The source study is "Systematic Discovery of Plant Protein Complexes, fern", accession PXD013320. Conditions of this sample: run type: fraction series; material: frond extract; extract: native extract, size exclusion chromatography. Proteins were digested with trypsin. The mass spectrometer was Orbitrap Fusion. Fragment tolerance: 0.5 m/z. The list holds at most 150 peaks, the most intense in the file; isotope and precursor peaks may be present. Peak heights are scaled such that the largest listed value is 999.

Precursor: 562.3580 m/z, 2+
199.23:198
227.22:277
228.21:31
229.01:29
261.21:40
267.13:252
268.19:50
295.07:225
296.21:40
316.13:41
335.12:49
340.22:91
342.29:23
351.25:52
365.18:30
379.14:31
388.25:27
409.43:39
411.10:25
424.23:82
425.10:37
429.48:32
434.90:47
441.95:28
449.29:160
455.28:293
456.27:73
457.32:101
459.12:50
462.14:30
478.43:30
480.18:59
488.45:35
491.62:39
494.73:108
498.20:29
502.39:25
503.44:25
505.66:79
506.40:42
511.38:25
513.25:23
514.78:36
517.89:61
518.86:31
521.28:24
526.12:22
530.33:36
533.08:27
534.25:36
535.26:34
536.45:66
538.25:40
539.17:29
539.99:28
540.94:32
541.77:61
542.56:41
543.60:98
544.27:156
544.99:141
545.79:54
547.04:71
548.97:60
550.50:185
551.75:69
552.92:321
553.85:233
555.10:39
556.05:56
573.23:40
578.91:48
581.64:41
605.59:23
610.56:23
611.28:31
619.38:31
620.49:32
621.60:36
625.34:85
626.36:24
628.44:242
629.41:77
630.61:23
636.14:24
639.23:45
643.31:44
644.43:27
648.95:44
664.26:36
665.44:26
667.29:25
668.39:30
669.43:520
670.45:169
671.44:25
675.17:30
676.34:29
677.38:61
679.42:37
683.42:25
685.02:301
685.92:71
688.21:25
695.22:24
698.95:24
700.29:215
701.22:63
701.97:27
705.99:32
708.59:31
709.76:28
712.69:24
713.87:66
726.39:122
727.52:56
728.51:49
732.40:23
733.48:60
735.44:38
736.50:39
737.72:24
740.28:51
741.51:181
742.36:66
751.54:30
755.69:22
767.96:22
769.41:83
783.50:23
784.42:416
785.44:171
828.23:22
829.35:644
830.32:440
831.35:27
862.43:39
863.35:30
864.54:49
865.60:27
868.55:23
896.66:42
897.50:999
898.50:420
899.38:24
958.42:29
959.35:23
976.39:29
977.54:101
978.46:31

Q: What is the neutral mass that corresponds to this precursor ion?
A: Mass (neutral) 1122.701 Da, computed as (m/z − 1.00728) × 2.

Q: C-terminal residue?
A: Lysine (K).

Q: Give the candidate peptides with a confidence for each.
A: LLLDPLAQLK [99%]

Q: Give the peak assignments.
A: [(199.23, "a2"), (227.22, "b2"), (340.22, "b3"), (388.25, "y3"), (449.29, "y8²⁺"), (455.28, "b4"), (456.27, "b4 isotope"), (552.92, "p-H2O²⁺"), (669.43, "y6"), (670.45, "y6 isotope"), (736.50, "b7"), (784.42, "y7"), (785.44, "y7 isotope"), (864.54, "b8"), (865.60, "b8 isotope"), (897.50, "y8"), (898.50, "y8 isotope"), (977.54, "b9"), (978.46, "b9 isotope")]

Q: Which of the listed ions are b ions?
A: b2, b3, b4, b7, b8 and b9.

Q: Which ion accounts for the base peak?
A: m/z 897.50 is identified as y8, representing the last 8 residues (LDPLAQLK), charge 1+.

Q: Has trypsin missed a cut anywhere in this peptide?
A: Zero.

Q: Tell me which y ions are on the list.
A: y3, y6, y7 and y8.